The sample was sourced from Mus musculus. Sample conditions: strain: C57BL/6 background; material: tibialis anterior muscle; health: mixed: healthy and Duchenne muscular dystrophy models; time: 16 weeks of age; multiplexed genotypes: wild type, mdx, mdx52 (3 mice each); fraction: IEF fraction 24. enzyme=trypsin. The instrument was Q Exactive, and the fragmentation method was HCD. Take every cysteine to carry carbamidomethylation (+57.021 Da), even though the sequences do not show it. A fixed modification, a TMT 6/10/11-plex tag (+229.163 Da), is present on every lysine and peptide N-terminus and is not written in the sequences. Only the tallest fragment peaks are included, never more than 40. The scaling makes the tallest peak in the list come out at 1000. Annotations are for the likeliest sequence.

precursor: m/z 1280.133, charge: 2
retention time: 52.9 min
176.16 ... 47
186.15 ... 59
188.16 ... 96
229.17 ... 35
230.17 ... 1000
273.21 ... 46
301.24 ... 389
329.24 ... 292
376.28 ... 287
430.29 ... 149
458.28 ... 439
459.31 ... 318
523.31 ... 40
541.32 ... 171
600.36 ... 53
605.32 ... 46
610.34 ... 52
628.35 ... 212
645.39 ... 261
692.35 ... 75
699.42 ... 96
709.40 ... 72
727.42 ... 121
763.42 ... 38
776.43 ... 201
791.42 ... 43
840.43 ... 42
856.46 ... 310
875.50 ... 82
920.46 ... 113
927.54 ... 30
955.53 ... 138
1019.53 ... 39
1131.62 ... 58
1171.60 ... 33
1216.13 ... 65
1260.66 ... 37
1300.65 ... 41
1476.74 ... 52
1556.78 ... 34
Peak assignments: 376.28 = y1 | 523.31 = y2 | 840.43 = y4 | 329.24 = b1 | 458.28 = b2 | 605.32 = b3 | 692.35 = b4 | 791.42 = b5 | 920.46 = b6 | 1019.53 = b7 | 459.31 = y2-CH4SO | 645.39 = y3-CH4SO | 776.43 = y4-CH4SO | 875.50 = y5-CH4SO | 1131.62 = y8-CH4SO | 1260.66 = y9-CH4SO | 1476.74 = y11-CH4SO | 541.32 = b3-CH4SO | 628.35 = b4-CH4SO | 727.42 = b5-CH4SO | 856.46 = b6-CH4SO | 955.53 = b7-CH4SO | 1171.60 = b9-CH4SO | 1300.65 = b10-CH4SO | 301.24 = a1 | 430.29 = a2 | 763.42 = a5 | 230.17 = intact tag
Possible peptides:
  VEM[Oxidation]SVEVSEEGAQVMWM[Oxidation]K | 0.99
Modified residues: oxidation on M3 and oxidation on M17
Monoisotopic mass: 2558.2472 Da
Share of listed intensity explained: 88%
Cleavages seen: 10 of 17
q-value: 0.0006
Protein match: Myosin-binding protein C, fast-type (Mybpc2, Q5XKE0)
Position in protein: 358-375
Organism: Mus musculus
Neutral mass: 2558.251 Da
Residues the ladder does not order: S8-V14, M15-W16